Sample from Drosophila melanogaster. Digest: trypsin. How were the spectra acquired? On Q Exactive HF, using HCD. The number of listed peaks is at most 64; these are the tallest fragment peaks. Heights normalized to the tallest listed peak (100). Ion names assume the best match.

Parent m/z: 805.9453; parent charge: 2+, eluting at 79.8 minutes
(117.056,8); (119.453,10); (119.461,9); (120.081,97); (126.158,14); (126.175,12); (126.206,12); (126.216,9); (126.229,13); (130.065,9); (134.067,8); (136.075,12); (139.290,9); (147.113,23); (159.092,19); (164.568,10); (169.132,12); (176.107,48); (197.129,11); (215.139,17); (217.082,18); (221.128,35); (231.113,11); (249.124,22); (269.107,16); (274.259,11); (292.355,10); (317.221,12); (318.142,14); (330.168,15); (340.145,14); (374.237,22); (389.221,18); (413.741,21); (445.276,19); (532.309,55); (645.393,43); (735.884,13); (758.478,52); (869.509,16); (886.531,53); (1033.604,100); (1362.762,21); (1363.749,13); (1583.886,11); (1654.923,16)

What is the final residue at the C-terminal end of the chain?
K, that is, lysine.

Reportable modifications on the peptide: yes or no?
No modification to report.

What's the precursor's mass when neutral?
1609.876 Da, the result of (m/z minus 1.00728) times 2.

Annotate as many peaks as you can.
147.113 = y1 | 317.221 = y3 | 374.237 = y4 | 445.276 = y5 | 532.309 = y6 | 645.393 = y7 | 758.478 = y8 | 886.531 = y9 | 1033.604 = y10 | 1362.762 = y13 | 249.124 = b2 | 869.509 = y9-NH3 | 231.113 = b2-H2O | 318.142 = b3-H2O | 221.128 = a2 | 217.082 = internal SE | 330.168 = internal SEL | 389.221 = internal LFQ | 120.081 = imm F

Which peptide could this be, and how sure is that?
FTSELFQLLSAGGLK
Chance of being right: 99%

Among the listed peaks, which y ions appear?
y1, y3, y4, y5, y6, y7, y8, y9, y10 and y13.

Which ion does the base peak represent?
m/z 1033.604 is assigned as y10, that is, the last 10 residues (FQLLSAGGLK), charge 1+.

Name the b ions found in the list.
b2.